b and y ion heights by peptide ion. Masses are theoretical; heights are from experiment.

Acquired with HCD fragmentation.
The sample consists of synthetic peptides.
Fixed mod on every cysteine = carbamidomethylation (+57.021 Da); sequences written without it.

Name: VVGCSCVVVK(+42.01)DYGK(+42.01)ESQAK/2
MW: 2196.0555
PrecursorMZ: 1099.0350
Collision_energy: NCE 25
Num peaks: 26
199.144 3 b2
218.150 4 y2
256.166 3 b3
433.241 16 y4
503.228 3 b5
562.283 12 y5
663.259 23 b6
732.389 6 y6
762.327 51 b7
789.410 33 y7
861.396 55 b8
952.473 24 y8
960.464 27 b9
971.456 4 y16 2+
999.967 33 y17 2+
1049.501 5 y18 2+
1067.500 67 y9
1130.570 22 b10
1237.606 100 y10
1245.597 5 b11
1336.674 80 y11
1408.660 4 b12
1435.743 54 y12
1534.811 12 y13
1694.842 10 y14
1781.874 4 y15

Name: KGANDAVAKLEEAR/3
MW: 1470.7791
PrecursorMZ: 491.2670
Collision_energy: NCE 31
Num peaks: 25
175.119 5 y1
246.156 39 y2
279.138 5 b6 2+
309.166 5 y5 2+
373.214 24 y6 2+
375.199 17 y3
408.732 24 y7 2+
458.267 5 y8 2+
484.780 7 b10 2+
493.785 22 y9 2+
504.241 61 y4
549.301 2 b11 2+
551.299 7 y10 2+
557.268 32 b6
608.320 10 y11 2+
613.822 5 b12 2+
617.325 100 y5
643.839 12 y12 2+
656.336 32 b7
672.349 90 y13 2+
727.373 29 b8
745.420 37 y6
816.457 41 y7
855.468 10 b9
915.526 7 y8

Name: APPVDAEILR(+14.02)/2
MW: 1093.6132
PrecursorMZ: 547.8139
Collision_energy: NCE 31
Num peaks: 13
169.097 24 b2
189.135 3 y1
266.150 4 b3
365.218 1 b4
415.303 2 y3
463.769 18 y8 2+
512.295 79 y9 2+
544.345 2 y4
615.382 9 y5
730.409 17 y6
829.478 10 y7
926.531 100 y8
1023.583 1 y9

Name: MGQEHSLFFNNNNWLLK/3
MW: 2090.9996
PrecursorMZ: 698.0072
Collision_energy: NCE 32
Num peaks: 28
147.113 53 y1
189.069 8 b2
260.197 54 y2
317.128 3 b3
335.634 4 b6 2+
373.281 27 y3
392.176 4 b7 2+
465.711 3 b8 2+
559.360 22 y4
583.229 13 b5
596.266 3 b10 2+
653.288 11 b11 2+
670.261 19 b6
673.403 22 y5
767.331 9 b13 2+
783.345 55 b7
787.446 36 y6
860.370 3 b14 2+
888.447 100 y14 2+
901.489 42 y7
930.414 87 b8
973.454 7 b16 2+
980.987 8 y16 2+
1015.532 42 y8
1077.482 14 b9
1162.600 15 y9
1191.525 4 b10
1309.669 3 y10

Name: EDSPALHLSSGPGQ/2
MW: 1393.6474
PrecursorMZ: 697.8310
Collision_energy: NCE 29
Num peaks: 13
147.076 38 y1
204.098 16 y2
301.151 100 y3
358.172 56 y4
445.204 20 y5
532.236 15 y6
547.759 5 b11 2+
624.796 7 b13 2+
863.426 37 b8
950.458 38 b9
1037.490 47 b10
1094.511 89 b11
1248.585 9 b13

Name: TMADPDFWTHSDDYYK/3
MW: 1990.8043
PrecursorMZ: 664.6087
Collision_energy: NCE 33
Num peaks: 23
147.113 32 y1
233.095 64 b2
304.133 10 b3
310.176 28 y2
419.159 7 b4
464.196 5 y7 2+
473.239 22 y3
514.720 6 y8 2+
588.266 14 y4
607.759 5 y9 2+
681.293 26 y10 2+
703.293 7 y5
738.807 8 y11 2+
787.333 100 y12 2+
790.325 25 y6
844.847 11 y13 2+
880.365 18 y14 2+
927.384 28 y7
1028.432 36 y8
1214.511 21 y9
1361.580 7 y10
1476.607 4 y11
1573.659 2 y12

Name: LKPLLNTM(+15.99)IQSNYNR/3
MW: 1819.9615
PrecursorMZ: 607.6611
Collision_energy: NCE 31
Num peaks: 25
175.119 8 y1
242.186 29 b2
289.162 8 y2
339.239 2 b3
390.753 3 b7 2+
391.183 2 y6 2+
452.225 12 y3
452.323 3 b4
464.270 4 b8 2+
565.407 2 b5
566.268 19 y4
571.767 2 y9 2+
653.300 100 y5
679.450 3 b6
685.330 2 y11 2+
741.872 1 y12 2+
780.498 5 b7
781.359 65 y6
790.398 15 y13 2+
894.443 31 y7
927.533 14 b8
1040.617 4 b9
1142.526 4 y9
1256.569 5 y10
1369.653 3 y11

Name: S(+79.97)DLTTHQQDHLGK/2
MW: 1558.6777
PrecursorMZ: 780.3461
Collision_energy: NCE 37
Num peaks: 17
147.113 21 y1
204.134 100 y2
283.033 11 b2
317.218 64 y3
396.117 10 b3
454.277 61 y4
481.744 38 y8 2+
532.268 11 y9 2+
569.304 18 y5
582.791 29 y10 2+
639.333 16 y11 2+
697.363 28 y6
825.421 29 y7
962.480 53 y8
991.388 16 b8
1063.528 33 y9
1164.576 31 y10

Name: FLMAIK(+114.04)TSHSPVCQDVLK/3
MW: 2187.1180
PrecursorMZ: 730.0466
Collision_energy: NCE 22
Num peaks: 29
147.113 2 y1
260.197 1 y2
261.160 38 b2
359.265 2 y3
392.200 9 b3
463.237 10 b4
479.755 3 y8 2+
523.271 3 y9 2+
572.303 2 b9 2+
576.321 5 b5
591.800 3 y10 2+
602.351 1 y5
615.819 5 b10 2+
635.316 4 y11 2+
664.345 1 b11 2+
685.840 9 y12 2+
713.879 1 b12 2+
806.909 31 y13 2+
863.451 32 y14 2+
898.970 49 y15 2+
915.437 2 b15 2+
958.503 8 y8
964.490 100 y16 2+
964.971 87 b16 2+
1006.539 1 b8
1021.032 4 y17 2+
1021.514 8 b17 2+
1045.535 3 y9
1230.630 2 b10

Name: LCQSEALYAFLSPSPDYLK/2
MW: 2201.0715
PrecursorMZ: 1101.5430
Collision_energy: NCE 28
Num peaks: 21
147.113 4 y1
260.197 6 y2
274.122 16 b2
402.181 11 b3
423.260 8 y3
618.255 5 b5
635.340 25 y5
689.292 23 b6
802.376 22 b7
819.425 70 y7
906.457 100 y8
965.440 22 b8
1019.541 37 y9
1036.477 16 b9
1166.609 57 y10
1183.545 14 b10
1237.646 66 y11
1296.629 13 b11
1400.710 55 y12
1513.794 17 y13
1584.831 12 y14

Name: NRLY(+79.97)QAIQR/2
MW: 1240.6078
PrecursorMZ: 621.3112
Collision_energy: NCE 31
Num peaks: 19
175.119 100 y1
271.151 35 b2
303.178 52 y2
378.165 12 b5 2+
384.235 9 b3
413.684 15 b6 2+
416.262 19 y3
470.226 2 b7 2+
486.239 5 y7 2+
487.299 23 y4
564.290 32 y8 2+
615.357 24 y5
627.265 11 b4
755.324 16 b5
826.361 38 b6
858.387 29 y6
939.445 50 b7
971.471 50 y7
1067.503 34 b8